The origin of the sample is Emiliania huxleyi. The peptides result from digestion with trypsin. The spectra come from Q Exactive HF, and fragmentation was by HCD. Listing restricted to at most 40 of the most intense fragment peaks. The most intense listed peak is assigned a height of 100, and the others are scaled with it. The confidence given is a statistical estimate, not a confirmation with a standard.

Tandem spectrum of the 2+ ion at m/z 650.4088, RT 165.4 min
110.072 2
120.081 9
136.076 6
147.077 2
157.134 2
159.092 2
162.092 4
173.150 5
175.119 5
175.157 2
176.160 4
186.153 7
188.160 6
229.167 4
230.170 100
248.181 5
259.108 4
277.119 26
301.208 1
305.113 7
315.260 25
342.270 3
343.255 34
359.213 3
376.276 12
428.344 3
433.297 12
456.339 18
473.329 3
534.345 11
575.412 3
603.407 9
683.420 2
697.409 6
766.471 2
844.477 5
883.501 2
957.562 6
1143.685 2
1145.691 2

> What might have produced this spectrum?
[TMT6plex]-ILFYTGK[TMT6plex], probable, 90%; alternatively [TMT6plex]-LIFYTGK[TMT6plex], outside chance, 10%

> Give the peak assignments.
{"imm(F)": 120.081, "imm(Y)": 136.076, "whole tag": 230.170, "a1": 315.260, "b1": 343.255, "y1": 376.276, "a2": 428.344, "y2": 433.297, "b2": 456.339, "y3": 534.345, "a3": 575.412, "b3": 603.407, "y4": 697.409, "b4": 766.471, "y5": 844.477, "y6": 957.562}